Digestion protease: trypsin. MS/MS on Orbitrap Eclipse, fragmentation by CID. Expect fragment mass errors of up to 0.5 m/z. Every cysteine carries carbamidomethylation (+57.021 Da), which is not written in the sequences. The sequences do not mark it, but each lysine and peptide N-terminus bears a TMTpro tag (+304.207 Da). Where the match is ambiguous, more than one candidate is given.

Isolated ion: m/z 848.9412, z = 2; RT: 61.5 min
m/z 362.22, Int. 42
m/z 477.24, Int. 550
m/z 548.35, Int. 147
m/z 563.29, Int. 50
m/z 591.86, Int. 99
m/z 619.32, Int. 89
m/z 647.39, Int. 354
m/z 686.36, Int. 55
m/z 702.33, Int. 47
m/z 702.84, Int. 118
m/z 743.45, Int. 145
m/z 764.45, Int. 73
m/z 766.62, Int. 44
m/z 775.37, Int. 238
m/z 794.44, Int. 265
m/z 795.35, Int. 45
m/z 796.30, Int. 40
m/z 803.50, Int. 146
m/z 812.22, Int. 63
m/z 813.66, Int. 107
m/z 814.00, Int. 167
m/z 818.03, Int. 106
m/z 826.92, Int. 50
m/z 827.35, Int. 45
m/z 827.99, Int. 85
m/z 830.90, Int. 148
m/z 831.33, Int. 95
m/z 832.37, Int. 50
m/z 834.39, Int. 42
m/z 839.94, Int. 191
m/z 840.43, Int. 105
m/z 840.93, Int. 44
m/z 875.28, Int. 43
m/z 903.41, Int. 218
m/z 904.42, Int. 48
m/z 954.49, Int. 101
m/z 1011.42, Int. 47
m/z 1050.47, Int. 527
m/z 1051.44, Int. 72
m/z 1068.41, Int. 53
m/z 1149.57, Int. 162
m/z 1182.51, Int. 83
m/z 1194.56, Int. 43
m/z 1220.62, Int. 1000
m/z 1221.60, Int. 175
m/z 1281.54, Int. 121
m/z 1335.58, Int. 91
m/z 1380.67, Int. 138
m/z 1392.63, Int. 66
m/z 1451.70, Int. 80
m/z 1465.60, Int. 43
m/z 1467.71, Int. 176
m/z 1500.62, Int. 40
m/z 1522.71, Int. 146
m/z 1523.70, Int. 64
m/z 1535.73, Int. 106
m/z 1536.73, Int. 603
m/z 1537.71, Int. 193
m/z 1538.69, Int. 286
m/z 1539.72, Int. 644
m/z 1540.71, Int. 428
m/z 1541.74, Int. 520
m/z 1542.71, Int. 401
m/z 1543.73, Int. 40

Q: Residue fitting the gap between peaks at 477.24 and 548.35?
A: Between the peaks lies a gap of 71.11, matching alanine (A), for which the residue mass is 71.04.

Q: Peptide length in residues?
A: Peptide length = 15 residues.

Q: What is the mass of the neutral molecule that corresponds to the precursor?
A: Take the m/z, subtract 1.00728, multiply what remains by 2, and you get 1695.868 Da.

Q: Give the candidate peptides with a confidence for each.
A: {"GDAVFCGGGGVVAAR": "99%"}

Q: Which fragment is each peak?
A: {"y8": 686.36, "y9": 743.45, "y10": 903.41, "y11": 1050.47, "y12": 1149.57, "y13": 1220.62, "y14": 1335.58, "b1": 362.22, "b2": 477.24, "b3": 548.35, "b4": 647.39, "b5": 794.44, "b6": 954.49, "b7": 1011.42, "b8": 1068.41, "b10": 1182.51, "b11": 1281.54, "b12": 1380.67, "b13": 1451.70, "b14": 1522.71, "a4": 619.32, "p-18^2": 839.94, "b5 13C": 795.35, "y10 13C": 904.42, "y11 13C": 1051.44, "y13 13C": 1221.60, "b14 13C": 1523.70}

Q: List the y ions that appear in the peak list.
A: y8, y9, y10, y11, y12, y13 and y14.

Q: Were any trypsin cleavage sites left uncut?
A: None present.

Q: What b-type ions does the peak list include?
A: b1, b2, b3, b4, b5, b6, b7, b8, b10, b11, b12, b13 and b14.